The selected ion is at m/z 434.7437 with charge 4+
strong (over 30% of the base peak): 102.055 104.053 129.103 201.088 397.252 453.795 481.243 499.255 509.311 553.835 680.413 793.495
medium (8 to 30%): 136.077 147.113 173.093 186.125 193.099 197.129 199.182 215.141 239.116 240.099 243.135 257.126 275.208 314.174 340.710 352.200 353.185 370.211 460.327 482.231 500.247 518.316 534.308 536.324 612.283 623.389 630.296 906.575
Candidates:
1. QQLEMAELLGYGKKK (0.99)
Mods: none | Monoisotopic mass: 1734.9338 Da | Precursor mass error: +6.8 ppm | Matched intensity: 93% | Backbone bonds with an ion: 12 of 14 | Neutral mass: 1734.946 Da | Order not shown by the fragments: G12-K13
Identified fragments: immonium E (102.055), immonium M (104.053), y1-H2O (129.103), immonium Y (136.077), y1 (147.113), AE-CO internal (173.093), GK internal (186.125), AE internal (201.088), LE-CO internal (215.141), b2-H2O (239.116), b2-NH3 (240.099), LE internal (243.135), b2 (257.126), y2 (275.208), AEL internal (314.174), y6²⁺ (340.710), b3-H2O (352.200), b3-NH3 (353.185), b3 (370.211), y7²⁺ (397.252), y8²⁺ (453.795), y4 (460.327), b4-H2O (481.243), b4-NH3 (482.231), b4 (499.255), y9-H2O²⁺ (509.311), y9²⁺ (518.316), y10²⁺ (553.835), b5-H2O (612.283), y5 (623.389), b5 (630.296), y6 (680.413), y7 (793.495), y8 (906.575)

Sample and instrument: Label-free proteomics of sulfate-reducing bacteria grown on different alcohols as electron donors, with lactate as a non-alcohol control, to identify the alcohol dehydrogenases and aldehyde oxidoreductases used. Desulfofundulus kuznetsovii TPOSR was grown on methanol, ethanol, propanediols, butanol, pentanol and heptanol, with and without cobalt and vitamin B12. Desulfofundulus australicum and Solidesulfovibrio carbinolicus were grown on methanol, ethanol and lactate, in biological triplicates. The sample: material: cells; genotype: wild type; treatment: electron donor: ethanol; dose: 20 mM; medium: sulfate basal medium with cobalt and vitamin B12; time: mid-exponential phase. Protease for the digest: trypsin. How were the spectra acquired? On Orbitrap Exploris 480, using HCD.